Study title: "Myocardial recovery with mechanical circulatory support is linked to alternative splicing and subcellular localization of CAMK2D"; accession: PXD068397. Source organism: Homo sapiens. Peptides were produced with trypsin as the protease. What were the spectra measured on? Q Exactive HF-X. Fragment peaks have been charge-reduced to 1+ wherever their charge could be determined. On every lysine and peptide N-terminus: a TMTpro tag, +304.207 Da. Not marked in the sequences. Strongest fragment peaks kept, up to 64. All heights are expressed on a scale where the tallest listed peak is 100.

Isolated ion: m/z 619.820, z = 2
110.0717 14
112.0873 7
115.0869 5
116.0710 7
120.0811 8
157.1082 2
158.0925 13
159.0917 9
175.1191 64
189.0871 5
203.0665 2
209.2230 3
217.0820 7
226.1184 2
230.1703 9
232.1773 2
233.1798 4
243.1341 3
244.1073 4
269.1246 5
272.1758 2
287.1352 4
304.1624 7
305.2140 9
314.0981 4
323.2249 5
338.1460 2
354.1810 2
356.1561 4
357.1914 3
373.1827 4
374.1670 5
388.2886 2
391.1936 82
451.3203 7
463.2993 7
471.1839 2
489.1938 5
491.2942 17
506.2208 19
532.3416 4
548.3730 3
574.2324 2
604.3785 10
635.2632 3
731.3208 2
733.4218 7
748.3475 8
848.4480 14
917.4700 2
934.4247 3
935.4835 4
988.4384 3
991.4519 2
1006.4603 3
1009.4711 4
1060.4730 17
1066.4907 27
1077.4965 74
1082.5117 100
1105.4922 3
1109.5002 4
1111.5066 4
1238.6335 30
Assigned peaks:
* 175.1191 = y1 +R
* 304.1624 = y2 +E
* 391.1936 = y3 +S
* 506.2208 = y4 +D
* 635.2632 = y5 +E
* 748.3475 = y6 +L
* 491.2942 = b1 +W
* 604.3785 = b2 +L
* 733.4218 = b3 +E
* 848.4480 = b4 +D
* 935.4835 = b5 +S
* 157.1082 = y1-H2O
* 158.0925 = y1-NH3
* 287.1352 = y2-NH3
* 373.1827 = y3-H2O
* 374.1670 = y3-NH3
* 489.1938 = y4-NH3
* 731.3208 = y6-NH3
* 917.4700 = b5-H2O
* 463.2993 = a1
* 1238.6335 = precursor
* 189.0871 = int. SE-CO
* 203.0665 = int. DS
* 217.0820 = int. SE
* 243.1341 = int. LE
* 112.0873 = imm R-NH3
* 159.0917 = imm W
* 305.2140 = intact tag
Best candidate: WLEDSER [0.99]
Modifications: only the fixed ones | Calculated monoisotopic mass: 1237.6264 Da | Explained intensity: 50% | Protein: Leucine-rich repeat flightless-interacting protein 2 (LRRFIP2, Q9Y608) | Protein's organism: Homo sapiens | Neutral mass: 1237.625 Da | Residues the ladder does not order: none